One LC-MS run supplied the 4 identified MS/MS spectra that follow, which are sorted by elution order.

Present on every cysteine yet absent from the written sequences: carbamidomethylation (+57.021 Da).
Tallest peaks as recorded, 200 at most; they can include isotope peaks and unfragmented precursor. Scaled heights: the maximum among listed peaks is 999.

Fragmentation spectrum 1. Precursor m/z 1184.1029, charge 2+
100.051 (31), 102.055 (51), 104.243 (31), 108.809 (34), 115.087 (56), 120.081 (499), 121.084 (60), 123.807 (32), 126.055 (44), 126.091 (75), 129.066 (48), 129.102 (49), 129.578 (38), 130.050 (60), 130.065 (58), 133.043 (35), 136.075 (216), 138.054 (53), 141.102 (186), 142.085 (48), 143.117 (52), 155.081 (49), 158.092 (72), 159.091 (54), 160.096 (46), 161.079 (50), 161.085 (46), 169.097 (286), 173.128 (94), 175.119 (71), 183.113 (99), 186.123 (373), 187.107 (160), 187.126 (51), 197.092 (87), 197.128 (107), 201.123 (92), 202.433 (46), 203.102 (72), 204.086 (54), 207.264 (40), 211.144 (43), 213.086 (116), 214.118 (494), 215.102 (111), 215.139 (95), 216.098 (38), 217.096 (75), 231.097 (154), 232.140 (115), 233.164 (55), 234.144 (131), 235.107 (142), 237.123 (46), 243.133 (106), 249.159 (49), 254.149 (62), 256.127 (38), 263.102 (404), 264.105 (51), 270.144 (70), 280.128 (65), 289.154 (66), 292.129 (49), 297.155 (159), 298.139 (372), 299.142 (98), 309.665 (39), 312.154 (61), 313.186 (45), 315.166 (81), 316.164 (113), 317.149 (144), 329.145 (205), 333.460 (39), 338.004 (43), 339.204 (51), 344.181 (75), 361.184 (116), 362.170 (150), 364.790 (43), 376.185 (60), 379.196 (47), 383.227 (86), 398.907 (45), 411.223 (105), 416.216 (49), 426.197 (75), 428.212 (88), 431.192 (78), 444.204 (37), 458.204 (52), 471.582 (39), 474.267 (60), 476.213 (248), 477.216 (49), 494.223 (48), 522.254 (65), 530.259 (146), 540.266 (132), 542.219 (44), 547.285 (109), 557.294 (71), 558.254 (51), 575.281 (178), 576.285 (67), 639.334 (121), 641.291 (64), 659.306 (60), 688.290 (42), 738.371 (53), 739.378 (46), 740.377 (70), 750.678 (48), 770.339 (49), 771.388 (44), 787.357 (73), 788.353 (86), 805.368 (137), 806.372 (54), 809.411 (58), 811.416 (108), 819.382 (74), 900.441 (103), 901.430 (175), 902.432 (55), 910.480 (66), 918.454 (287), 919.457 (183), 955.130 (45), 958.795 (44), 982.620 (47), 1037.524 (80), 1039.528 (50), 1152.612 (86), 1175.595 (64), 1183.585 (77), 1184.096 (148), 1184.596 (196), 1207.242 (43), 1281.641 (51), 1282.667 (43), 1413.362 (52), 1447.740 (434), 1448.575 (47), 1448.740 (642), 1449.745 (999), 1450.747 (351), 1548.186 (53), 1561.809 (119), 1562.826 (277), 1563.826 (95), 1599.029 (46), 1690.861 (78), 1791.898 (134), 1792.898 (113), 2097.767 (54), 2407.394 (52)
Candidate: FDVNVTELPAEIEVATYIEGR via the M+2 peak
Conf.: 0.99
Protein's organism: Brugia malayi
Precursor neutral mass: 2366.191 Da (M+2 peak)
Fragment matches: 175.12 y1 +R; 232.14 y2 +G; 361.18 y3 +E; 474.27 y4 +I; 738.37 y6 +TY; 809.41 y7 +A; 1037.52 y9 +EV; 1447.74 y13; 263.10 b2 +FD; 362.17 b3 +V; 476.21 b4 +N; 575.28 b5 +V; 805.37 b7 +TE; 918.45 b8 +L; 158.09 y1-17; 458.20 b4-18; 558.25 b5-17; 659.31 b6-17; 787.36 b7-18; 900.44 b8-18; 901.43 b8-17; 235.11 a2; 547.29 a5; 280.13 PAE-18 internal; 297.16 NVT-18 internal; 298.14 PAE internal; 313.19 VNV internal; 315.17 NVT internal; 329.15 DVN internal; 344.18 TEL internal; 411.22 ELPA internal; 428.21 DVNV internal; 444.20 NVTE internal; 540.27 PAEIE internal; 639.33 PAEIEV internal; 102.06 imm. E; 120.08 imm. F; 136.08 imm. Y; 121.08 imm. F M+1; 264.11 b2 M+1; 299.14 PAE internal M+1; 477.22 b4 M+1; 576.29 b5 M+1; 739.38 y6 M+1; 740.38 y6 M+2; 806.37 b7 M+1; 902.43 b8-17 M+1; 919.46 b8 M+1; 1448.74 y13 M+1; 1449.75 y13 M+2; 1450.75 y13 M+3

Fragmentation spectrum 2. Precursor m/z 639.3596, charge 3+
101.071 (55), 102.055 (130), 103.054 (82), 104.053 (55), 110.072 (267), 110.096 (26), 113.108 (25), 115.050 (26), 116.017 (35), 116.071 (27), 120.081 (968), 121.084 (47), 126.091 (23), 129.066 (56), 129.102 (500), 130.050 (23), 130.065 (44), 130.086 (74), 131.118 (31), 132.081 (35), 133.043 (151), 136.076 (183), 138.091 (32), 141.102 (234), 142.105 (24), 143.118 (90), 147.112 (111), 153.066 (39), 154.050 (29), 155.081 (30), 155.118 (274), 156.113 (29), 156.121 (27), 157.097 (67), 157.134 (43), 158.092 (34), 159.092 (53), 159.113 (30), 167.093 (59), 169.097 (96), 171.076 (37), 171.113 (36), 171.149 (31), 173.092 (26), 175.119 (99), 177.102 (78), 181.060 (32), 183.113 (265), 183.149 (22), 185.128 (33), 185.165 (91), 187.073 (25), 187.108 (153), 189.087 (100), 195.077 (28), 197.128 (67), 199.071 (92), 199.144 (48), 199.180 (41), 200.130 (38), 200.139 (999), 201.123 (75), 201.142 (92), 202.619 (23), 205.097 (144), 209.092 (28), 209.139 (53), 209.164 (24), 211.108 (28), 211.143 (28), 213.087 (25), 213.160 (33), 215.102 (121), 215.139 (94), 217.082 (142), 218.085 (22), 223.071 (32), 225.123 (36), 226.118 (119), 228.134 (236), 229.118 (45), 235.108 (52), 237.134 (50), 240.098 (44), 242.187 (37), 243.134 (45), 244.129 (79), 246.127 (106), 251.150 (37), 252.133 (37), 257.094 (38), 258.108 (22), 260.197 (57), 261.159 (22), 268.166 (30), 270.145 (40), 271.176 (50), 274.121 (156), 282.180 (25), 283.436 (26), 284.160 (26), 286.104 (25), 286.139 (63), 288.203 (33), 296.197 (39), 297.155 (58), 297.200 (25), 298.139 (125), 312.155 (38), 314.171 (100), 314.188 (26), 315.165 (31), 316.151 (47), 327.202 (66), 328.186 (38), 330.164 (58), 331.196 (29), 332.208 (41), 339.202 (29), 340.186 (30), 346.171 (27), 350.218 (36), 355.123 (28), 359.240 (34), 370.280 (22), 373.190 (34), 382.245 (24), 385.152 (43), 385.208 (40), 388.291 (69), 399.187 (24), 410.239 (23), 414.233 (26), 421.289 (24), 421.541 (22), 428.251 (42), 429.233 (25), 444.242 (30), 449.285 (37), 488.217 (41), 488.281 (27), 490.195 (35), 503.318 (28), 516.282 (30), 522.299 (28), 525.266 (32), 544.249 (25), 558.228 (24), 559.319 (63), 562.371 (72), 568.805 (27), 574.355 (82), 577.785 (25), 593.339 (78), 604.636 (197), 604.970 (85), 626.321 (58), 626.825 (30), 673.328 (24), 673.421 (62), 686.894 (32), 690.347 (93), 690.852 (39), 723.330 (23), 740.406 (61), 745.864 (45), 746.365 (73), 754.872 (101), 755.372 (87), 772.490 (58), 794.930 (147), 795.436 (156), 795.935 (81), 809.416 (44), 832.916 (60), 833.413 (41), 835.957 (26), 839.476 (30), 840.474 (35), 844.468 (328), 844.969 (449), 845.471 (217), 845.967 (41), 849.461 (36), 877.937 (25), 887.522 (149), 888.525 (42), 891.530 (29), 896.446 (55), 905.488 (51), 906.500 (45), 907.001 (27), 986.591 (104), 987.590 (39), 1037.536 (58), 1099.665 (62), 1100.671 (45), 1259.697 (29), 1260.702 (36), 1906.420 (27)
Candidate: NIVSELCLVDVVADKLK via the M+1 peak
Conf.: 0.99
Protein's organism: Brugia malayi
Precursor neutral mass: 1915.057 Da (M+1 peak)
Fragment matches: 147.11 y1 +K; 260.20 y2 +L; 388.29 y3 +K; 503.32 y4 +D; 574.36 y5 +A; 673.42 y6 +V; 772.49 y7 +V; 887.52 y8 +D; 986.59 y9 +V; 1099.67 y10 +L; 1259.70 y11 +C; 686.89 y12^2 +L; 794.93 y14^2 +SE; 844.47 y15^2 +V; 228.13 b2 +NI; 327.20 b3 +V; 414.23 b4 +S; 129.10 y1-18; 130.09 y1-17; 242.19 y2-18; 370.28 y3-18; 835.96 y15-17^2; 211.11 b2-17; 525.27 b5-18; 200.14 a2; 286.14 VAD internal; 298.14 VSE-18 internal; 312.16 SEL-18 internal; 314.17 VDV internal; 315.17 ADK internal; 316.15 VSE internal; 328.19 LVD internal; 330.16 SEL internal; 373.19 CLV internal; 385.21 DVVA internal; 428.25 ADKL internal; 429.23 IVSE internal; 488.22 CLVD internal; 490.20 SELC internal; 102.06 imm. E; 133.04 imm. C(cam); 201.14 a2 M+1; 795.44 y14^2 M+1; 795.94 y14^2 M+2; 844.97 y15^2 M+1; 845.47 y15^2 M+2; 845.97 y15^2 M+3; 888.53 y8 M+1; 987.59 y9 M+1; 1100.67 y10 M+1; 1260.70 y11 M+1

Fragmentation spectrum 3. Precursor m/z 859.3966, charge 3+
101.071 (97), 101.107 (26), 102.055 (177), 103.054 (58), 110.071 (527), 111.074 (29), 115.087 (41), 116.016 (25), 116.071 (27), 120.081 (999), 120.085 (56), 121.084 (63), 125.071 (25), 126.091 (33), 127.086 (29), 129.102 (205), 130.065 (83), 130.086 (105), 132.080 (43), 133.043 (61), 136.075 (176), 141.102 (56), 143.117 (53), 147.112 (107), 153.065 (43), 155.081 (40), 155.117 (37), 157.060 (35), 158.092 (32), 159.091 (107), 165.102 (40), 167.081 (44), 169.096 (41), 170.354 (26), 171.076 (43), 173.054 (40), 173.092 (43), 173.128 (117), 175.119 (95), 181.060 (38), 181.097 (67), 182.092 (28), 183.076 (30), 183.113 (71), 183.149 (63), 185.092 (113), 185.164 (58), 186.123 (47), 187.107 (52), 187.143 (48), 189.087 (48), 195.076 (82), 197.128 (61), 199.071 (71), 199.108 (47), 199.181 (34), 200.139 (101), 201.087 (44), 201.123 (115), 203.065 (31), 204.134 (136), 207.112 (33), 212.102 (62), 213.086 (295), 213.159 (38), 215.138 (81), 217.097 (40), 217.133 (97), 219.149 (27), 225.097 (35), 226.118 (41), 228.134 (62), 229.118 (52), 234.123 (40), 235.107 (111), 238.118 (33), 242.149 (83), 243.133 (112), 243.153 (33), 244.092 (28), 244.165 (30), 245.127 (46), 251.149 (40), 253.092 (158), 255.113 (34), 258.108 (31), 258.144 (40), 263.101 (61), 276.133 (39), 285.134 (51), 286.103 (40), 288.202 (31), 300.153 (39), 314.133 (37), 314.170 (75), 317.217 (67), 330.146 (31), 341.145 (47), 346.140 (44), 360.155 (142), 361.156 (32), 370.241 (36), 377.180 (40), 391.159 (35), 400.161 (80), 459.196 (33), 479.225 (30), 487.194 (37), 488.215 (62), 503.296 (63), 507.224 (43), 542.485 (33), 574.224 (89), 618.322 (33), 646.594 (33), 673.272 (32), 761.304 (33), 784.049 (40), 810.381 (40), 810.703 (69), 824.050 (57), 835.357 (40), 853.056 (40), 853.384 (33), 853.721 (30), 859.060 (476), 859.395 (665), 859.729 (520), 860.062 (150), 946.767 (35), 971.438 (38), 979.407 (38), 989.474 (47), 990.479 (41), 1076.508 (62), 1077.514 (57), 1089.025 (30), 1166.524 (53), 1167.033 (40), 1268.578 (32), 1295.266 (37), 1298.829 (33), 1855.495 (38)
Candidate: FPDFQAETSESFISSFHDWIGK via the M+1 peak
Conf.: 0.90
Precursor neutral mass: 2575.168 Da (M+1 peak)
Fragment matches: 147.11 y1 +K; 204.13 y2 +G; 317.22 y3 +I; 503.30 y4 +W; 618.32 y5 +D; 989.47 y8 +SFH; 1076.51 y9 +S; 245.13 b2 +FP; 360.16 b3 +D; 507.22 b4 +F; 835.36 b7 +QAE; 129.10 y1-18; 130.09 y1-17; 186.12 y2-18; 187.11 y2-17; 217.13 a2; 479.23 a4; 853.06 precursor-18^3; 859.06 precursor^3; 391.16 DFQ internal; 400.16 FHD internal; 459.20 SSFH internal; 487.19 SFHD internal; 488.22 PDFQ internal; 101.07 imm. Q; 101.11 imm. K; 102.06 imm. E; 110.07 imm. H; 120.08 imm. F; 159.09 imm. W; 111.07 imm. H M+1; 121.08 imm. F M+1; 361.16 b3 M+1; 853.38 precursor-18^3 M+1; 853.72 precursor-18^3 M+2; 859.40 precursor^3 M+1; 859.73 precursor^3 M+2; 860.06 precursor^3 M+3; 990.48 y8 M+1; 1077.51 y9 M+1

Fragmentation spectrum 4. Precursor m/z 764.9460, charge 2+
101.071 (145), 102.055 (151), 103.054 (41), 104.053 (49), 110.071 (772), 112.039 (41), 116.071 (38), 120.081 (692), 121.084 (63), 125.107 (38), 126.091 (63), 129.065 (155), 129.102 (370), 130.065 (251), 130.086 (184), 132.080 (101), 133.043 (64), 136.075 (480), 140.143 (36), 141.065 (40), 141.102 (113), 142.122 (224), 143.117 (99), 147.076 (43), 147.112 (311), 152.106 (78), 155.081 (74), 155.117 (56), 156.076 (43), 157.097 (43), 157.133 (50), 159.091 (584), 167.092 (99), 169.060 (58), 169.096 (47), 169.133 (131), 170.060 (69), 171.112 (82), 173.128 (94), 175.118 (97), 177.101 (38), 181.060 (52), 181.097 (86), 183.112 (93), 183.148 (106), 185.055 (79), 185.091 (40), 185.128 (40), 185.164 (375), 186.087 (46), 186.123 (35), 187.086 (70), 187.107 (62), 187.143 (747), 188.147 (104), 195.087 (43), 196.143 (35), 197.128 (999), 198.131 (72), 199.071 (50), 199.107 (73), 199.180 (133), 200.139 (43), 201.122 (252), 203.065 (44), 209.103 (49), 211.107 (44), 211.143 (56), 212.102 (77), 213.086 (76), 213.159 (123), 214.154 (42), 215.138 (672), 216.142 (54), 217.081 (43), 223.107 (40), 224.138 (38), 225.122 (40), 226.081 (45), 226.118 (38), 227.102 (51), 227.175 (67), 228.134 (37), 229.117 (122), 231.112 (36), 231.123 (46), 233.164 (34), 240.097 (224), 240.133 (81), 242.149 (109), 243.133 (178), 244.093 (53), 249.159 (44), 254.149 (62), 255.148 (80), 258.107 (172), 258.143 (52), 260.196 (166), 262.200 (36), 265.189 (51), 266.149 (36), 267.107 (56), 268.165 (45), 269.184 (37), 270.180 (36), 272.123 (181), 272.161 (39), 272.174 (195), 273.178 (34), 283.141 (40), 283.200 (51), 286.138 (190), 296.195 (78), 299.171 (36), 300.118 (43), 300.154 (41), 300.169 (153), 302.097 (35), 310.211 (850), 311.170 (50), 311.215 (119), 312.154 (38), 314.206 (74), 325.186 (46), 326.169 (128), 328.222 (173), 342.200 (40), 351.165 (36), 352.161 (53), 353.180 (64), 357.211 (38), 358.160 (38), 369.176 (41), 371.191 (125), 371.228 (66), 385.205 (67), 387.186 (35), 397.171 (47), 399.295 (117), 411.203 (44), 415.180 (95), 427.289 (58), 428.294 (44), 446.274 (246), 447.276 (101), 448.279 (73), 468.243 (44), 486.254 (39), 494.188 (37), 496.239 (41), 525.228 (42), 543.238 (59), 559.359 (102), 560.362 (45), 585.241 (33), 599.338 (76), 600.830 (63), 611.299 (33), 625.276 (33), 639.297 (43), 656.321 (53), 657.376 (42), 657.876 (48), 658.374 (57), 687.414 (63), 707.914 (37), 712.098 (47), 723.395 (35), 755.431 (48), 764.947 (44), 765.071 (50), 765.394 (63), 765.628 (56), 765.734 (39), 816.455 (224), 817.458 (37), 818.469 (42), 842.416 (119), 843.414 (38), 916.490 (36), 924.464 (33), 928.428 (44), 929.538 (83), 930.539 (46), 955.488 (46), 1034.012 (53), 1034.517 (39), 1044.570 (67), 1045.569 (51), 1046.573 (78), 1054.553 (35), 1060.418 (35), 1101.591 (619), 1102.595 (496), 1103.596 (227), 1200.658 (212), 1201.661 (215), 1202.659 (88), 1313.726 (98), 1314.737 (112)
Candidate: ITLVGDIEQLWLK via the M+1 peak
Conf.: 0.99
Protein's organism: Brugia malayi
Precursor neutral mass: 1527.877 Da (M+1 peak)
Fragment matches: 147.11 y1 +K; 260.20 y2 +L; 446.27 y3 +W; 559.36 y4 +L; 687.41 y5 +Q; 816.46 y6 +E; 929.54 y7 +I; 1044.57 y8 +D; 1101.59 y9 +G; 1200.66 y10 +V; 600.83 y10^2; 657.38 y11^2 +L; 215.14 b2 +IT; 328.22 b3 +L; 427.29 b4 +V; 599.34 b6 +GD; 129.10 y1-18; 130.09 y1-17; 197.13 b2-18; 310.21 b3-18; 187.14 a2; 399.30 a4; 755.43 precursor-18^2; 270.18 LVG internal; 272.12 VGD internal; 286.14 GDI internal; 296.20 TLV-18 internal; 314.21 TLV internal; 353.18 IEQ-18 internal; 358.16 DIE internal; 371.19 IEQ internal; 371.23 TLVG internal; 385.21 LVGD internal; 415.18 GDIE internal; 101.07 imm. Q; 102.06 imm. E; 159.09 imm. W; 188.15 a2 M+1; 198.13 b2-18 M+1; 216.14 b2 M+1; 311.22 b3-18 M+1; 447.28 y3 M+1; 560.36 y4 M+1; 657.88 y11^2 M+1; 658.37 y11^2 M+2; 817.46 y6 M+1; 930.54 y7 M+1; 1045.57 y8 M+1; 1102.60 y9 M+1; 1103.60 y9 M+2; 1201.66 y10 M+1; 1202.66 y10 M+2

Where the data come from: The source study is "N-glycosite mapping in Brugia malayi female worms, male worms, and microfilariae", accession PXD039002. The sample derives from Brugia malayi. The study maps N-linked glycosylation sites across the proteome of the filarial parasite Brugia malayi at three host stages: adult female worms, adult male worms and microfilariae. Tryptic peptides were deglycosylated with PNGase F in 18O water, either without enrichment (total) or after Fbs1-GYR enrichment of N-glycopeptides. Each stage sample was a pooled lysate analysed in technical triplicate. Worm lysis in SDS/DTT, FASP trypsin digestion, optional Fbs1-GYR N-glycopeptide enrichment, PNGase F deglycosylation in 18O water; nanoLC C18 (Aurora 25 cm) 180 min gradient, Q Exactive, top-10 stepped-energy HCD, technical triplicates. The sample: material: microfilariae; time: microfilariae; treatment: PNGase F deglycosylation in 18O water; extract: total tryptic peptides (no enrichment). Proteins were subjected to digestion with trypsin. Tandem mass spectra were obtained on Q Exactive by means of HCD fragmentation.